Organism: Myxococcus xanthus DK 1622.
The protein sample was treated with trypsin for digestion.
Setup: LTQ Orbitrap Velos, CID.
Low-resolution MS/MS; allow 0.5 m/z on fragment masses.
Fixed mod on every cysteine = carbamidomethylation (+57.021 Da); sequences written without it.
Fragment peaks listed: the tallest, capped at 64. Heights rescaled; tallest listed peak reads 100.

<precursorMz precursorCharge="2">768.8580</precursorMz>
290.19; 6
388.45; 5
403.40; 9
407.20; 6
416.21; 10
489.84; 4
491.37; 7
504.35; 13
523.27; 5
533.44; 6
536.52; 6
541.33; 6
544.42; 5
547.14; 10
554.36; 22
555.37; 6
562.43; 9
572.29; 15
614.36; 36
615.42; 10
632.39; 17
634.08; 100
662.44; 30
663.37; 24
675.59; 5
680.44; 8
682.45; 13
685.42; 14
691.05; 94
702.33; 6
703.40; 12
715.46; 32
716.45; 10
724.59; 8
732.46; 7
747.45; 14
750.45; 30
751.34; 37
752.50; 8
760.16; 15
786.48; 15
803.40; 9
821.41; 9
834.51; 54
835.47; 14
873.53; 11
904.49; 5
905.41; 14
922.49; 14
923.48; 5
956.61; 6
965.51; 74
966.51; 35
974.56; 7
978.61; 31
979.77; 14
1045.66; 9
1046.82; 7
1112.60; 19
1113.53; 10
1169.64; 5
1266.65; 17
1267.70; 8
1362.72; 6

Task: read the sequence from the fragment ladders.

The precursor has m/z 768.8580 and charge 2+, which gives a neutral mass of 1535.701 Da.

Starting from water plus a proton (19.018), the y series reads from the C-terminus:
y2 290.19: +271.17 = a gap that could be D + R
y3 403.40: +113.21 = L/I
y4 504.35: +100.95 = T
y5 632.39: +128.04 = K/Q
y6 747.45: +115.06 = D
y7 834.51: +87.06 = S
y8 965.51: +131.00 = M
y9 1112.60: +147.09 = F
y10 1169.64: +57.04 = G
y11 1266.65: +97.01 = P
Between the last y ion and the whole peptide (MH+): 270.06 = a gap that could be N + R

Here is the b series, read from the N-terminus and starting from a proton (1.007):
b ion 572.29: +571.28 = a gap (residues unknown)
b ion 703.40: +131.11 = M
b ion 905.41: +202.01 = a gap that could be A + M, or D + S, or T + T

Combined: [270.06]PGFMSD(K/Q)TL[271.17]. These steps give only the mass of each gap. Leu and Ile weigh the same, so both are written L.

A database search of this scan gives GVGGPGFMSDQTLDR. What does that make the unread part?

270.06 = GVGG (calculated 270.133)
271.17 = DR (calculated 271.128)
Calculated mass 1535.704 Da; observed 1535.701 Da.

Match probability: 99%
Peak annotations:
| m/z | ion |
|---|---|
| 290.19 | y2 |
| 403.40 | y3 |
| 407.20 | b6-H2O |
| 504.35 | y4 |
| 544.42 | a7 |
| 554.36 | b7-H2O |
| 572.29 | b7 |
| 614.36 | y5-H2O |
| 615.42 | y5-H2O isotope |
| 632.39 | y5 |
| 634.08 | y11++ |
| 662.44 | y12++ |
| 685.42 | b8-H2O |
| 691.05 | y13++ |
| 703.40 | b8 |
| 747.45 | y6 |
| 760.16 | p-H2O++ |
| 834.51 | y7 |
| 835.47 | y7 isotope |
| 905.41 | b10 |
| 965.51 | y8 |
| 966.51 | y8 isotope |
| 1112.60 | y9 |
| 1113.53 | y9 isotope |
| 1169.64 | y10 |
| 1266.65 | y11 |
| 1267.70 | y11 isotope |